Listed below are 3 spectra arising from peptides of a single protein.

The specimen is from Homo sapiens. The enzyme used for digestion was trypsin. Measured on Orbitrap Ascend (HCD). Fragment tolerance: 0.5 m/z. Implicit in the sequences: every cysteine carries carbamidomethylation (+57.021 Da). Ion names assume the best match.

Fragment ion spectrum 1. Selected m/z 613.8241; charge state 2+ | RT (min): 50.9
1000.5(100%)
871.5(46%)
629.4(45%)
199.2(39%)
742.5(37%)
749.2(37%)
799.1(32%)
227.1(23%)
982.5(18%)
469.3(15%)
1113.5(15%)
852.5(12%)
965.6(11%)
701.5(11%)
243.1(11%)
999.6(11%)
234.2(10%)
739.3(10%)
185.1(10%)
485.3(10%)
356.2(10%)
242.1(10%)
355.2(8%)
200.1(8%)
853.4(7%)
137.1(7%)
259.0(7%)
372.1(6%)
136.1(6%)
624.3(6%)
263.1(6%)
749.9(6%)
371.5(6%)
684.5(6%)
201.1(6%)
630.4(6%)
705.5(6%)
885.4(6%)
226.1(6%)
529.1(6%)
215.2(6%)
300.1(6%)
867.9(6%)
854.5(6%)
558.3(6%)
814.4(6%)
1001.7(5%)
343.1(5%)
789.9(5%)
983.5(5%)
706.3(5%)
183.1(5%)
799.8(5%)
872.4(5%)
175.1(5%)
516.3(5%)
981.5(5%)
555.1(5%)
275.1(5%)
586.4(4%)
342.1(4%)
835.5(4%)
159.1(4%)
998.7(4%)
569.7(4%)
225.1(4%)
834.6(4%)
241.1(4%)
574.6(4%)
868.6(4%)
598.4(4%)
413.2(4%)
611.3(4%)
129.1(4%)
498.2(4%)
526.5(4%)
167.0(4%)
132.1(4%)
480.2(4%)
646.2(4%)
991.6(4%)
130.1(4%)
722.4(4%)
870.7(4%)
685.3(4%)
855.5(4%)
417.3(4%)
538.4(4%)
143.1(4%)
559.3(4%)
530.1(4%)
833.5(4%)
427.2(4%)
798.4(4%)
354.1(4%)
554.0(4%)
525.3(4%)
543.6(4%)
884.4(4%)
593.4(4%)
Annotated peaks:
185.1  y1+ +R[Label:13C(6)15N(4)]
242.1  y2+ +G
355.2  y3+ +L
469.3  y4+ +N
629.4  y5+ +C
742.5  y6+ +I
871.5  y7+ +E
1000.5  y8+ +E
1113.5  y9+ +L
227.1  b2+ +LL
356.2  b3+ +E
485.3  b4+ +E
598.4  b5+ +I
225.1  y2-NH3+
982.5  y8-H2O+
199.2  a2+
630.4  y5+ isotope
1001.7  y8+ isotope
Best match: LLEEICNLGR[Label:13C(6)15N(4)]
Estimated confidence: 99%
Lower-ranked matches: none

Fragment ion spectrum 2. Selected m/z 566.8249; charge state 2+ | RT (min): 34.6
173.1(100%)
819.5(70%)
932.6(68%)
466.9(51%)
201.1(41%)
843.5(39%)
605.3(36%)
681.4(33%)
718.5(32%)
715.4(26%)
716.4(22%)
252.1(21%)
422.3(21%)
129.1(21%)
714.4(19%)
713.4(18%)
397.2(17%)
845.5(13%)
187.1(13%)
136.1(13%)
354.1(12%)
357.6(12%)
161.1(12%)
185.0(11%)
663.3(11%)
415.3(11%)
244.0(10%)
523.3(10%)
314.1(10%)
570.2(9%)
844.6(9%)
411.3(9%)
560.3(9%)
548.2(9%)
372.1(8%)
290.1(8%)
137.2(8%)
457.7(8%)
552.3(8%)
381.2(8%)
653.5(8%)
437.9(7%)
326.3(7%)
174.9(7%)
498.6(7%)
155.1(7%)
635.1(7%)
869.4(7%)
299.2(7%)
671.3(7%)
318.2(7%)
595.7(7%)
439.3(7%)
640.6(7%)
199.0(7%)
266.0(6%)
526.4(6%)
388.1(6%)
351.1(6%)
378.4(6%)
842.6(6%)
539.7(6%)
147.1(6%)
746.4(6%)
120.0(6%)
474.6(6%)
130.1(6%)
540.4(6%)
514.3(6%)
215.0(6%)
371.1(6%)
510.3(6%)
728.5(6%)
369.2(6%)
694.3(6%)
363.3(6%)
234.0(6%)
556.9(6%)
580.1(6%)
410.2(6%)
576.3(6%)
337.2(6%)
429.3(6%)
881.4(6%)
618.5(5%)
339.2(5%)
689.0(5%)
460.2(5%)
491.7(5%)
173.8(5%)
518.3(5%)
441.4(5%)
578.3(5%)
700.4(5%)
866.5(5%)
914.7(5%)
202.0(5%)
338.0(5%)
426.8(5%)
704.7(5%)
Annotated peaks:
155.1  y1+ +K[Label:13C(6)15N(2)]
252.1  y2+ +P
381.2  y3+ +E
518.3  y4+ +H
605.3  y5+ +S
718.5  y6+ +L
819.5  y7+ +T
932.6  y8+ +L
466.9  y8++
523.3  y9++ +I
201.1  b2+ +SI
314.1  b3+ +L
415.3  b4+ +T
881.4  b8+
700.4  y6-H2O+
397.2  b4-H2O+
510.3  b5-H2O+
173.1  a2+
Best match: SILTLSHEPK[Label:13C(6)15N(2)]
Estimated confidence: 99%
Lower-ranked matches: none

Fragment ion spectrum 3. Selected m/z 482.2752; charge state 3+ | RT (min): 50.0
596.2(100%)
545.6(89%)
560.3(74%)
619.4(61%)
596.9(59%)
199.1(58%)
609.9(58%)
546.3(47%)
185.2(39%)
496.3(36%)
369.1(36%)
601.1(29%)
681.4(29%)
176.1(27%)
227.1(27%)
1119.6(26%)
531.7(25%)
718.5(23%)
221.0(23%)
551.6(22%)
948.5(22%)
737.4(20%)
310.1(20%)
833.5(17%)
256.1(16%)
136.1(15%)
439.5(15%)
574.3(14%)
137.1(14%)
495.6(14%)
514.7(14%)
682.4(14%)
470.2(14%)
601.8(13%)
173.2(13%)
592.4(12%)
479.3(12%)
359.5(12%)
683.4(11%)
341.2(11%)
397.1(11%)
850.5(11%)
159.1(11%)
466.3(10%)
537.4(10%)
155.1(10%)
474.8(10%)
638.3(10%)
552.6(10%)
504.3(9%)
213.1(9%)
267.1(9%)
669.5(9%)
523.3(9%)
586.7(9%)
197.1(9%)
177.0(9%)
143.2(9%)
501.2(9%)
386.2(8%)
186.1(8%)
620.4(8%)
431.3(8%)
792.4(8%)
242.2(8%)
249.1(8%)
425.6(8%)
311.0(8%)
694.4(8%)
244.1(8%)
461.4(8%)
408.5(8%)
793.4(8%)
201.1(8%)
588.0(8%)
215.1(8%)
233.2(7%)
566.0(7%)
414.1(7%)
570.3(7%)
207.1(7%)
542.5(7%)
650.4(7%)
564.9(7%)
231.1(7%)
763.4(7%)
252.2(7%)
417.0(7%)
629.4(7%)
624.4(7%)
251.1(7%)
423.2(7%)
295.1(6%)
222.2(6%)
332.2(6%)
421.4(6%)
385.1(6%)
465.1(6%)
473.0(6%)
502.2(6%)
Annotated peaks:
185.2  y1+ +R[Label:13C(6)15N(4)]
256.1  y2+ +A
369.1  y3+ +I
619.4  y5+ +HI
718.5  y6+ +V
833.5  y7+ +D
948.5  y8+ +D
474.8  y8++
531.7  y9++ +N
1119.6  y10+ +G
560.3  y10++
609.9  y11++ +V
227.1  b2+ +LL
479.3  b5-H2O+
199.1  a2+
620.4  y5+ isotope
Best match: LLVGNDDVHIIAR[Label:13C(6)15N(4)]
Estimated confidence: 99%
Lower-ranked matches: none

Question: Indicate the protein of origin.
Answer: E3 ubiquitin-protein ligase HUWE1 (HUWE1, Q7Z6Z7).